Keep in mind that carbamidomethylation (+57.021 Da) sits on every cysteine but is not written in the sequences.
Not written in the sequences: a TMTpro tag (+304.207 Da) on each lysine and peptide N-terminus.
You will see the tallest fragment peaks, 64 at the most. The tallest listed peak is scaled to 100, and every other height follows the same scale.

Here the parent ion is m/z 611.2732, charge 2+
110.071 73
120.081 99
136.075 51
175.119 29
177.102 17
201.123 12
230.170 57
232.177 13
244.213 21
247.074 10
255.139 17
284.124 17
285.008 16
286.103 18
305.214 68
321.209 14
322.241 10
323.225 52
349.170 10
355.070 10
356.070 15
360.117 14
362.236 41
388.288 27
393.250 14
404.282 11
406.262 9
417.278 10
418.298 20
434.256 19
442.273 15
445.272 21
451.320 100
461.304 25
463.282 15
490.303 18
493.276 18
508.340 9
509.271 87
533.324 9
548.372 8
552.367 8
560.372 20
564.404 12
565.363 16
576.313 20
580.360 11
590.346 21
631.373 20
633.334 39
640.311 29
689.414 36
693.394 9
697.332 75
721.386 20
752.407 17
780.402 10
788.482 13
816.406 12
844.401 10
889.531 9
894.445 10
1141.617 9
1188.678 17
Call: GM(ox)MGFNNM 0.75 / GMM(ox)GFNNM 0.20
Neutral mass: 1220.532 Da
Assignments (top candidate):
| m/z | ion |
|---|---|
| 120.081 | immonium F |
| 247.074 | y2-NH3 |
| 305.214 | tag ion |
| 362.236 | b1 |
| 445.272 | b2-CH4SO |
| 509.271 | b2 |
| 576.313 | b3-CH4SO |
| 633.334 | b4-CH4SO |
| 640.311 | b3 |
| 697.332 | b4 |
| 780.402 | b5-CH4SO |
| 816.406 | a5 |
| 844.401 | b5 |
| 894.445 | b6-CH4SO |

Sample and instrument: The biological source of the sample is Mus musculus. Sample details: material: chondrocytes; extract: total protein (unenriched); fraction: 03. Proteins were cut into peptides with trypsin. Run on Orbitrap Fusion Lumos.